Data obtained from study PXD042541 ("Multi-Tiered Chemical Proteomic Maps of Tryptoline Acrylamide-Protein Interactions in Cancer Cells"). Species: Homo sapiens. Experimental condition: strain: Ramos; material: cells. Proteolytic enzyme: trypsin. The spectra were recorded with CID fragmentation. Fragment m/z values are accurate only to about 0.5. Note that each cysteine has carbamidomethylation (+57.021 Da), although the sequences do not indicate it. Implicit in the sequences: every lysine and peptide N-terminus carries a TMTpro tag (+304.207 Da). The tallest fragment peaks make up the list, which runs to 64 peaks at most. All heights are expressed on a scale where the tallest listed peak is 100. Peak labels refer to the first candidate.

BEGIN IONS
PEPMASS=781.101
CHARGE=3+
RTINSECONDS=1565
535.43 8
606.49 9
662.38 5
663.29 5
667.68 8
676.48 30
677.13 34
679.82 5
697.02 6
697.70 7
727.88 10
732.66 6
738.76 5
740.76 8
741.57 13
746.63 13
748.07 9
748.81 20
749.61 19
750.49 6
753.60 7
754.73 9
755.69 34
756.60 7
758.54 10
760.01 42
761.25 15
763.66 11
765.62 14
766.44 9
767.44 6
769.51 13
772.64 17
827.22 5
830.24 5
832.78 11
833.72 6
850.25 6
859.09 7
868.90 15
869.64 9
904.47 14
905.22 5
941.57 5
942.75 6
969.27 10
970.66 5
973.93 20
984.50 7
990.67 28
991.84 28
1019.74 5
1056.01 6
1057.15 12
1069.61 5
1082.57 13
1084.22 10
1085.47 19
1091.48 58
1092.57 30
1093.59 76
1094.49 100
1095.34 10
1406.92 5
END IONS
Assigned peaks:
- 535.43: b2
- 606.49: b3
- 662.38: y6
- 676.48: b7++
- 746.63: y12-H2O++
- 753.60: b9++
- 755.69: y12++
- 868.90: y14++
- 904.47: y15++
- 990.67: y10
- 1084.22: b16++
Best candidate: TEAPESKPGSSSSLSLR
Match probability: 99%
Mods: only the fixed ones; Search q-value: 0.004; Observed mass: 2340.281 Da; Stretches of unproven order: T1-E2, P4-E5, S6-K7, P8-G9, S12-L16